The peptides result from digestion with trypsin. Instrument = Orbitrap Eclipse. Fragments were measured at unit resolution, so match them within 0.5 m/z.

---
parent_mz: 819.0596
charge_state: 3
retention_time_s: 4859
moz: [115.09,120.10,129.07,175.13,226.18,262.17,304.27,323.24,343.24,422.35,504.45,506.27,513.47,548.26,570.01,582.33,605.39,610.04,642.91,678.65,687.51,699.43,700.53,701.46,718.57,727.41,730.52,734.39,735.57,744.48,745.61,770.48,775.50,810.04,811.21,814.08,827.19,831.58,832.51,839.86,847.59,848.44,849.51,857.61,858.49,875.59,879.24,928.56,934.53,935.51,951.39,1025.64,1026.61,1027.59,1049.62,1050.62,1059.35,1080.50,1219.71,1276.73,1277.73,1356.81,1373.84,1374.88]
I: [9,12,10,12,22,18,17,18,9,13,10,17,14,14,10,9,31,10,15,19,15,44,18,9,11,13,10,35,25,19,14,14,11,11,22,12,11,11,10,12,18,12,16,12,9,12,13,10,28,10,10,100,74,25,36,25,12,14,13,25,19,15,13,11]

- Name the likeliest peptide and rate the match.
  EENKVFFEGVGGLDSLEVSDER (prob. 99%)

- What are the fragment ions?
    1049.62 y9
  734.39 y6
  605.39 y5
  934.53 y8
  1050.62 y9 isotope
  1276.73 y12
  1277.73 y12 isotope
  847.59 y7
  304.27 y2
  506.27 y4
  1080.50 b9
  1219.71 y11
  120.10 imm(F)
  175.13 y1
  848.44 y7 isotope
  935.51 y8 isotope
  928.56 y17^2

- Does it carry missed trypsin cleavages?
  1 in total, after K4.

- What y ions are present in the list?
  y1, y2, y4, y5, y6, y7, y8, y9, y11, y12 and y17.

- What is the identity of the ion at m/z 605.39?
  m/z 605.39, ion y5, the last 5 residues (VSDER), charge 1+.

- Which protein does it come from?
  Uncharacterized protein (TGME49_271090, S8F1J0), residues 904 to 925.